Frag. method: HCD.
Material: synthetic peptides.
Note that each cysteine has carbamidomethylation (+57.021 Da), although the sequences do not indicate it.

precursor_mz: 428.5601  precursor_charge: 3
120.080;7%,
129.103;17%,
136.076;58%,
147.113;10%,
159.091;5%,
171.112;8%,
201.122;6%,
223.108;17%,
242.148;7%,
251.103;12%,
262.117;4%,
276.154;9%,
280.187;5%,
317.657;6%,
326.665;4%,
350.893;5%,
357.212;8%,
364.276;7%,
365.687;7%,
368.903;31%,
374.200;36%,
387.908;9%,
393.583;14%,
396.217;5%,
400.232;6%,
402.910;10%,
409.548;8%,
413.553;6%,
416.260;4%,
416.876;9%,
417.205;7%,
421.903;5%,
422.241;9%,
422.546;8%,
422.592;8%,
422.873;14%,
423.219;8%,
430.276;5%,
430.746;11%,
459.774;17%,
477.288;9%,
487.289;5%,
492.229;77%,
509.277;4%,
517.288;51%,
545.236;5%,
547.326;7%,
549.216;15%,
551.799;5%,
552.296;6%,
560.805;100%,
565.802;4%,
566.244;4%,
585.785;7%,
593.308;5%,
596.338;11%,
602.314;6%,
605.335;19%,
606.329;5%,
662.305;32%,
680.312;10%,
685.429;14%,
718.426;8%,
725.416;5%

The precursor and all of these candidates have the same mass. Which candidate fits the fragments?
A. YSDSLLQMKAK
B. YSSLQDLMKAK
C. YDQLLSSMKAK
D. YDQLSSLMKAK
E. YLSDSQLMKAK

The answer is A. Compare the matched b and y ions: 9 for A, 5 for B, 3 for C, 3 for D and 5 for E.

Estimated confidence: almost certain
Peak assignments: 147.113 = y1; 477.288 = y4; 718.426 = y6; 416.260 = y7++; 459.774 = y8++; 517.288 = y9++; 560.805 = y10++; 251.103 = b2; 566.244 = b5; 129.103 = y1-H2O; 201.122 = y2-NH3; 551.799 = y10-H2O++; 552.296 = y10-NH3++; 223.108 = a2; 136.076 = imm(Y)